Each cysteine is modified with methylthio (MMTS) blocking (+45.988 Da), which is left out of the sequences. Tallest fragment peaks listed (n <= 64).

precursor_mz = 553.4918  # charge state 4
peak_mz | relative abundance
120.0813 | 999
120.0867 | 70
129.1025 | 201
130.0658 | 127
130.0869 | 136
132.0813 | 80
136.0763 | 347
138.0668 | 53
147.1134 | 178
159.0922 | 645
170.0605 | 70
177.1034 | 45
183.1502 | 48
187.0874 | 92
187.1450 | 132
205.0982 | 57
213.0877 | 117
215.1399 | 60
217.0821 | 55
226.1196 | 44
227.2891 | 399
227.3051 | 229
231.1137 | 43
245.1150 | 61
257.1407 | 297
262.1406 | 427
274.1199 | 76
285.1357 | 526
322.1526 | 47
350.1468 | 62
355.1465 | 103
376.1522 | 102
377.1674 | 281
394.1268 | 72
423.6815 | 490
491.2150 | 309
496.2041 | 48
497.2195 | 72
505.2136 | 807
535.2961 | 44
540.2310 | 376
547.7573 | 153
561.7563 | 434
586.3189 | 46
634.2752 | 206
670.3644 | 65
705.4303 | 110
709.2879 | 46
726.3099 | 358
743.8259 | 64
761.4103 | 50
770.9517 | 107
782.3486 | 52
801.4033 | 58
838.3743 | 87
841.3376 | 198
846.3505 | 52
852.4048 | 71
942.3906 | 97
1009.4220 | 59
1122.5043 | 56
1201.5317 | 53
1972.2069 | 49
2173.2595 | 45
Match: HFPDHPDYLFTDWYDDK (99%)
PTMs: none | Elemental formula: C105H131N23O31 | Calculated mass: 2209.9381 Da | Error: -0.0 ppm | Matched intensity: 72% | Bonds covered: 13 of 16 | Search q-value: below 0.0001 | Order not shown by the fragments: H1-F2, P3-D4, P6-D7
Fragment assignments: 120.0813: Imm-F; 129.1025: y1-H2O+; 130.0869: y1-NH3+; 136.0763: Imm-Y; 147.1134: y1+; 159.0922: Imm-W; 213.0877: internal PD; 217.0821: internal TD; 245.1150: y2-NH3+; 257.1407: a2+; 262.1406: y2+; 285.1357: b2+; 350.1468: internal PDH; 355.1465: y5-NH3++; 376.1522: internal PDY; 377.1674: y3+; 394.1268: internal YDD; 423.6815: b7++; 496.2041: b8-H2O++; 497.2195: b4+; 505.2136: b8++; 540.2310: y4+; 561.7563: b9++; 634.2752: b5+; 709.2879: y5-NH3+; 726.3099: y5+; 841.3376: y6+; 846.3505: b7+; 942.3906: y7+; 1009.4220: b8+; 1122.5043: b9+

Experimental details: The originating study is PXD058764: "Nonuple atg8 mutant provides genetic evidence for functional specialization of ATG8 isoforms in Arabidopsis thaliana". Sample species: Arabidopsis thaliana. The sample: strain: Col-0; material: seedlings, 7-day-old; extract: streptavidin pull-down of biotinylated proteins, on-bead trypsin digest. Digestion protease: trypsin. For these measurements the instrument was Orbitrap Exploris 480 and fragmentation was done by HCD.